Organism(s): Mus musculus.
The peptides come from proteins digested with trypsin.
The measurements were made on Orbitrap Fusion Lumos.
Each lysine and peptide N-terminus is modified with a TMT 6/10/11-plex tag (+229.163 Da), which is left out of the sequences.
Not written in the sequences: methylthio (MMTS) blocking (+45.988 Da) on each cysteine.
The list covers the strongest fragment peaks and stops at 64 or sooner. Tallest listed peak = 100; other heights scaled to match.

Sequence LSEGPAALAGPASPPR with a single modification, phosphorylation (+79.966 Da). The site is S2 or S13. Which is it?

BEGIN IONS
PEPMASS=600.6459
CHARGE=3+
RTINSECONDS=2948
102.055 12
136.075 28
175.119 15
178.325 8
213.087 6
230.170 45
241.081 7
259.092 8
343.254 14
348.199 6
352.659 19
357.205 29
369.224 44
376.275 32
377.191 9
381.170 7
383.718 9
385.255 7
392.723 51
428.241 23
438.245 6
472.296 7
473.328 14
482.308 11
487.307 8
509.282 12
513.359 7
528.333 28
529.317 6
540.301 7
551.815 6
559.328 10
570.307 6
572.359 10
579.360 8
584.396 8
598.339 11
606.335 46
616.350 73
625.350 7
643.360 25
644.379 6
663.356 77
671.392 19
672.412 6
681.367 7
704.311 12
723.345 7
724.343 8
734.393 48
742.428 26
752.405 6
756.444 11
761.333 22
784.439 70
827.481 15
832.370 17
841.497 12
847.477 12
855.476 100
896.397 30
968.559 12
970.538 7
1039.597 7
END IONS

The fragment evidence, b4 at 616.350, b6 at 784.439 and b7 at 855.476, agrees with S13 but not with S2. Position of the modification: S13. Written out: LSEGPAALAGPAS(+79.97)PPR.

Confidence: 98%
Annotation: y1 175.119; y3 369.224; y6 704.311; y6^2+ 352.659; y7 761.333; y7^2+ 381.170; y8 832.370; b1 343.254; b3 559.328; b4 616.350; b6 784.439; b7 855.476; b8 968.559; b9 1039.597; y4-H3PO4 438.245; y5-H3PO4 509.282; y6-H3PO4 606.335; y7-H3PO4 663.356; y8-H3PO4 734.393; y9-H3PO4 847.477; b4-H2O 598.339; a6 756.444; a7 827.481; imm E 102.055; intact tag 230.170